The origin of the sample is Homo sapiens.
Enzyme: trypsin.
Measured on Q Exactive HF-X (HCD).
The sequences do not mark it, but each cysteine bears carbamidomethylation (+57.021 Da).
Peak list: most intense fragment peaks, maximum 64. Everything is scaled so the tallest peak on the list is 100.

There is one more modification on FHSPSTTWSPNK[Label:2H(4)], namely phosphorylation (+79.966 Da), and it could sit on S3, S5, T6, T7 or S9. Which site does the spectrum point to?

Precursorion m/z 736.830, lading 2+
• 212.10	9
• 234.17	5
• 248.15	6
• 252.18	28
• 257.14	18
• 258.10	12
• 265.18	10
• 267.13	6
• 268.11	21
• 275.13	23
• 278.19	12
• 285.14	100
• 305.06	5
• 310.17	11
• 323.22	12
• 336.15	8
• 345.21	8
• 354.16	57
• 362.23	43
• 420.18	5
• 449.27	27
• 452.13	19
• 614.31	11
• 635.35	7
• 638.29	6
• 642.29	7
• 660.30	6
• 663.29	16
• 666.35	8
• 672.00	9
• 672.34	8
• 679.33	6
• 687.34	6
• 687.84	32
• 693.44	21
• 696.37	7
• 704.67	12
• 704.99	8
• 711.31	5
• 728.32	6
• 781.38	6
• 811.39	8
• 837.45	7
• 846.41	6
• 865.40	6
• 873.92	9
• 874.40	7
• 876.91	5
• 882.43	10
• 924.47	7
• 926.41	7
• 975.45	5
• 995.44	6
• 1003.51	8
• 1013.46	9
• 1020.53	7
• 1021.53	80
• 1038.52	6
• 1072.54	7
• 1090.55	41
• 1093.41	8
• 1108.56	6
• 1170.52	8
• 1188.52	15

S3 fits b3+ at 452.13, y8+ at 924.47 and y9+ at 1021.53; the alternative, S5, fails to. Compatible with b3+ at 452.13, y8+ at 924.47 and y9+ at 1021.53: S3. Not compatible: T6. Ion evidence (b3+ at 452.13, y8+ at 924.47 and y9+ at 1021.53) fits S3, not T7. The position is S3, as in FHS[Phospho]PSTTWSPNK[Label:2H(4)].

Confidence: 0.99
Interpreted peaks: 248.15 -> y2-NH3+; 257.14 -> a2+; 265.18 -> y2+; 267.13 -> b2-H2O+; 285.14 -> b2+; 305.06 -> int HS[Phospho]; 345.21 -> y3-NH3+; 354.16 -> b3-H3PO4+; 362.23 -> y3+; 449.27 -> y4+; 452.13 -> b3+; 614.31 -> y11-H3PO4++; 635.35 -> y5+; 660.30 -> int PSTTWS; 663.29 -> y11++; 687.84 -> precursor-H3PO4++; 728.32 -> precursor-NH3++; 924.47 -> y8+; 926.41 -> b8-H3PO4+; 1003.51 -> y9-H2O+; 1013.46 -> b9-H3PO4+; 1021.53 -> y9+; 1090.55 -> y10-H3PO4+; 1093.41 -> b9-H2O+; 1170.52 -> y10-H2O+; 1188.52 -> y10+